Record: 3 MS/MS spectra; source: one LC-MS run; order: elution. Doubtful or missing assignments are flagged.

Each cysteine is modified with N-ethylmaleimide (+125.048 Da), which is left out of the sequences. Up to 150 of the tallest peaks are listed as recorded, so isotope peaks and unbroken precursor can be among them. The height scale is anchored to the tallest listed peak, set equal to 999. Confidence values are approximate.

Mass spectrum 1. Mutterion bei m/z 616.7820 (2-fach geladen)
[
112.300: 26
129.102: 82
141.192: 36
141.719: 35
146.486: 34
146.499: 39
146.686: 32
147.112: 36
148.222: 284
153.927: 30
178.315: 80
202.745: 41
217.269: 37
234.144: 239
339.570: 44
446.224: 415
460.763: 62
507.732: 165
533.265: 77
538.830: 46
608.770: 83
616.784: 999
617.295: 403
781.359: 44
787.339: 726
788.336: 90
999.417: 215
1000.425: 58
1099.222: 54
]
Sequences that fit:
  RCLSSDPDSK [75%]
Peak identities: p²⁺ at 616.784, b(6) at 787.339, y(4) at 446.224, y(2) at 234.144, b(8) at 999.417, b(6) 13C at 788.336, y(1)-H2O at 129.102, b(8) 13C at 1000.425, y(1) at 147.112

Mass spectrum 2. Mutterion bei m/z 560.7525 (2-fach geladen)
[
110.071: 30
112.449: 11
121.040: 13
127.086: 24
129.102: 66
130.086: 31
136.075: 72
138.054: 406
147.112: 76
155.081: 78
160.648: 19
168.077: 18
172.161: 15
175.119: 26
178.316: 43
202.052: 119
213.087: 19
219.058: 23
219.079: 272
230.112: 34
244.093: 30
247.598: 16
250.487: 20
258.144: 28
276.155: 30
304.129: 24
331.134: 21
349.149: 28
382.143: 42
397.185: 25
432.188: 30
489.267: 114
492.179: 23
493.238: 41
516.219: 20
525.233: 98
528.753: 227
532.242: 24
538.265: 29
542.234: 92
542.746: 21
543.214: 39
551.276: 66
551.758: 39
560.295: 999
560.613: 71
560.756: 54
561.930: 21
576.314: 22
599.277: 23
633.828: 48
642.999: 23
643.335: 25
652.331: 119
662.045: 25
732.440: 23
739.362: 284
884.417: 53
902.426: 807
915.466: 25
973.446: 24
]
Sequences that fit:
  AM(+15.99)YSYGGVEK [99%]
Peak identities: y(8) at 902.426, y(7) at 739.362, b(2) at 219.079, p-CH4SO²⁺ at 528.753, y(6) at 652.331, y(5) at 489.267, y(9)²⁺ at 525.233, b(2)-CH4SO at 155.081, y(1) at 147.112, imm Y at 136.075, y(1)-H2O at 129.102, p²⁺ at 560.756, y(8)-H2O at 884.417, b(3) at 382.143, y(9)-CH4SO²⁺ at 493.238, y(1)-NH3 at 130.086, y(2) at 276.155, y(2)-H2O at 258.144

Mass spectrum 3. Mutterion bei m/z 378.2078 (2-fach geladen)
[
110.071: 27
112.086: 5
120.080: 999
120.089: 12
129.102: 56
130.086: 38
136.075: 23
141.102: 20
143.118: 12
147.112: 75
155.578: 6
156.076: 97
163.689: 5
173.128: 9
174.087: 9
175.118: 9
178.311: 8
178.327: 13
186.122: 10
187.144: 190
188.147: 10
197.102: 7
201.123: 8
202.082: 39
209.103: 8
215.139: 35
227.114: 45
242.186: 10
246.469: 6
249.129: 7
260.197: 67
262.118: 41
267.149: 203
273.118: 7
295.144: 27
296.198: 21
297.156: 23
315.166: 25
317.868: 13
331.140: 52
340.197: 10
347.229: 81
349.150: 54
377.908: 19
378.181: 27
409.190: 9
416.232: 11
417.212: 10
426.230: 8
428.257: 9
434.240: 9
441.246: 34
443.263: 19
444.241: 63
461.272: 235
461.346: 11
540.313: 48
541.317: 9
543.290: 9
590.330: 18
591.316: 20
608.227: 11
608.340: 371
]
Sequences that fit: not identified

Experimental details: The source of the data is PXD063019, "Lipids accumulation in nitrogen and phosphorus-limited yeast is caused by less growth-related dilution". Species listed for the study: Yarrowia lipolytica and Rhodotorula toruloides. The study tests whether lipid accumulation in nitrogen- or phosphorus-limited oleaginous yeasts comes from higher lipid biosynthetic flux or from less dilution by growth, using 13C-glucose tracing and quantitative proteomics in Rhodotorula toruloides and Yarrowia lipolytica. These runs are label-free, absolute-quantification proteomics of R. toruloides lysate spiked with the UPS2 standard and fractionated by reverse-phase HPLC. The sample: strain: IFO0880; material: cells; method: label-free data-dependent acquisition, Orbitrap Fusion Lumos. The peptides result from digestion with trypsin. Fragmentation: HCD.